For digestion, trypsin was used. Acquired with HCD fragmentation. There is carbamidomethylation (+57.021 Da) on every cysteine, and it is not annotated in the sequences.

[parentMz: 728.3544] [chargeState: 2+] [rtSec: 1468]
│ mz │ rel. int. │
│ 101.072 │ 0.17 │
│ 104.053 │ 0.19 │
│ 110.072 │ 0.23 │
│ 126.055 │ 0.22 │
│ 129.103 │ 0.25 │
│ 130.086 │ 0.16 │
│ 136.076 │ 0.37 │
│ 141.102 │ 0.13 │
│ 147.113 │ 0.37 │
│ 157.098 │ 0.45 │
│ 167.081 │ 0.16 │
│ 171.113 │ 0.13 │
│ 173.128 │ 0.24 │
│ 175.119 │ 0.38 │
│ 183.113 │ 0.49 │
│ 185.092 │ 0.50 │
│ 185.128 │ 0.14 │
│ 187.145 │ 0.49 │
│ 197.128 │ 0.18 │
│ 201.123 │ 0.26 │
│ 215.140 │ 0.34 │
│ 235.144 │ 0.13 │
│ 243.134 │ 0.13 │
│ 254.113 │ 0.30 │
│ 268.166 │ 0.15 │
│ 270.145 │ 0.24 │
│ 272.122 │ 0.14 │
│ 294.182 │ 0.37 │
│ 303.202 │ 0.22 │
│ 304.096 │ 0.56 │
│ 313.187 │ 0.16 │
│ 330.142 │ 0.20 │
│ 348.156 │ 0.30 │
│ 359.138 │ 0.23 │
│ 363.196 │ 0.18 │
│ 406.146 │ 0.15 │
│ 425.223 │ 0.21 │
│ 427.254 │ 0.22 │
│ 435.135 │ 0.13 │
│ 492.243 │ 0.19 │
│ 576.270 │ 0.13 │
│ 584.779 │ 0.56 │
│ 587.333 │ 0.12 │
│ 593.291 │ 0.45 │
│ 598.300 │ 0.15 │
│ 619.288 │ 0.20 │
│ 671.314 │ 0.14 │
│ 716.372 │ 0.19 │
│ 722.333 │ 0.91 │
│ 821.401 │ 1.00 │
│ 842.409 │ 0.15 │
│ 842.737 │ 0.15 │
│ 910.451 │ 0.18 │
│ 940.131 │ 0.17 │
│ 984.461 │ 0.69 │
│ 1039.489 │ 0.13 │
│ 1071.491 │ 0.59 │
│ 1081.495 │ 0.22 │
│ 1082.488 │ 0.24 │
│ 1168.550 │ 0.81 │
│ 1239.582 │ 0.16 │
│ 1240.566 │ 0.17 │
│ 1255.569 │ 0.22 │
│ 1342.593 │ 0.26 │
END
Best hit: ISSPSYVETESTR
How sure: almost certain
Close rivals: -
Formula: C61H98N16O25
Intensity explained: 58%
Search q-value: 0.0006
Precursor neutral mass: 1454.694 Da
Termini: one end was not made by the enzyme
Stretches of unproven order: S11-T12
Ion assignments: {"Imm-Y": 136.076, "int(SP-28)": 157.098, "int(SP-18)": 167.081, "a2": 173.128, "y1": 175.119, "b2-18": 183.113, "int(SP)": 185.092, "b2": 201.123, "int(SSP-18)": 254.113, "b3-18": 270.145, "int(SSP)": 272.122, "int(PSY-18)": 330.142, "int(PSY)": 348.156, "y3": 363.196, "y4": 492.243, "y5-17": 576.270, "y10^2+": 584.779, "y5": 593.291, "y11-18^2+": 619.288, "b7-18": 716.372, "y6": 722.333, "y7": 821.401, "y8": 984.461, "y9": 1071.491, "y10": 1168.550, "y11": 1255.569, "y12": 1342.593}